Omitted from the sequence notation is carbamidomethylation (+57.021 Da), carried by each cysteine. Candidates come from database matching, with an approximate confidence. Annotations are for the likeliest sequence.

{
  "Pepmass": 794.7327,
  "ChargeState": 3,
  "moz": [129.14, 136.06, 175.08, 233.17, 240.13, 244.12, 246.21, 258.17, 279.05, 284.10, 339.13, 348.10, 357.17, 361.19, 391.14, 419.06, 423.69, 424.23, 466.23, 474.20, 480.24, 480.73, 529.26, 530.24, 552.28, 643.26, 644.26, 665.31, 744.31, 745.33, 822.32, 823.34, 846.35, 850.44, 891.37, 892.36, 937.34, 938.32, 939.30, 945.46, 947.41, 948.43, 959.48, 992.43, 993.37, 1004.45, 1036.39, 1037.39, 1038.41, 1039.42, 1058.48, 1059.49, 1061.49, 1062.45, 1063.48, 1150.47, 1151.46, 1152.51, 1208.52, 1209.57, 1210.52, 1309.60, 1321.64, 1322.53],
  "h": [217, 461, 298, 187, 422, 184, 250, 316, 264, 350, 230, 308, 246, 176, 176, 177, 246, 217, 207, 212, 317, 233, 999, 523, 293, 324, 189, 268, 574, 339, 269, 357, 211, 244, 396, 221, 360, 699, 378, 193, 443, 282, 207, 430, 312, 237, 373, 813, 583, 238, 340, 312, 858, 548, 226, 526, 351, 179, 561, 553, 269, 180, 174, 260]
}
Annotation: y2 +VK at 246.21; y3 +D at 361.19; y5 +PA at 529.26; y6 +N at 643.26; y7 +T at 744.31; y8 +F at 891.37; y9 +T at 992.43; y12 +DSQ at 1322.53; b3 +GVT at 258.17; b4 +V at 357.17; b10 at 947.41; b10 2+ at 474.20; y19-H2O 2+ at 1004.45; b4-H2O at 339.13; y7 isotope at 745.33; y8 isotope at 892.36; b10 isotope at 948.43; y9 isotope at 993.37
Possible peptides: {"GVTVSFLGGELDSQTFTNPADVK": "firm"}
Modified residues: none
Molecular formula: C105H164N26O37
Monoisotopic mass: 2381.1751 Da
Precursor error: +0.5 ppm
Matched intensity: 29%
Cleavages seen: 11 of 22
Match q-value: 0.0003
Protein match: Photosystem II CP47 reaction center protein (psbB, Q10VU0)
Species: Trichodesmium erythraeum
Measured neutral mass: 2381.176 Da

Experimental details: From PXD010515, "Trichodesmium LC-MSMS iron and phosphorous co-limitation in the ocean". Organism(s): Trichodesmium erythraeum IMS101. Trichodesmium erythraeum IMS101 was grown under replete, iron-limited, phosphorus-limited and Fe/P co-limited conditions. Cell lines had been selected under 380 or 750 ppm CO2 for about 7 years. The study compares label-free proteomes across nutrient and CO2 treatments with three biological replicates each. Sample conditions: strain: IMS101. Digest: trypsin. The data come from Orbitrap Fusion. Fragments were measured at unit resolution, so match them within 0.5 m/z.